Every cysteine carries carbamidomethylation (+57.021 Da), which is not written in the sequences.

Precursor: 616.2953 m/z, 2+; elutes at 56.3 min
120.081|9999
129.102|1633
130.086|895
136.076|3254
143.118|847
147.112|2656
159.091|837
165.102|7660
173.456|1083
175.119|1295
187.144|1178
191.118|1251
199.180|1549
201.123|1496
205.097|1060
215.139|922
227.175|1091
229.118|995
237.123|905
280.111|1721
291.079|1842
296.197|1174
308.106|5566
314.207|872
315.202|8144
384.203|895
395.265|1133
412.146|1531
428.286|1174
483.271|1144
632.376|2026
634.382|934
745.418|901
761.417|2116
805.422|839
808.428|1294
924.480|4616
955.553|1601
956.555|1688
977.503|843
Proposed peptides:
1. FCYEGFLPAK	secure
Mods: only the fixed ones
Chemical formula: C59H82N12O15S
Calculated monoisotopic mass: 1230.5743 Da
Mass error: +1.4 ppm
Matched intensity: 56%
From protein: Ribosomal RNA small subunit methyltransferase I (rsmI, P67088)
Protein positions: 139-148
Protein's organism: Escherichia coli
Order not fixed by the main ion series: F1-C2, G5-F6, P8-A9
Assigned peaks:
- Imm-F, 120.081
- y1-H2O, 129.102
- y1-NH3, 130.086
- Imm-Y, 136.076
- y1, 147.112
- y2-NH3, 201.123
- int(GF), 205.097
- a2, 280.111
- b2, 308.106
- y3, 315.202
- y4, 428.286
- y6, 632.376
- y7, 761.417
- y8, 924.480

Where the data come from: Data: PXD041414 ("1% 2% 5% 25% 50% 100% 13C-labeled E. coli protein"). The sample derives from Escherichia coli. The sample: material: cells; medium: M9 minimal medium with glucose; extract: TCA-acetone protein extract, FASP tryptic digest; treatment: 13C-glucose labelling; dose: 5% 13C atom abundance. The sample was digested using trypsin. The spectra come from Orbitrap Fusion, and fragmentation was by HCD.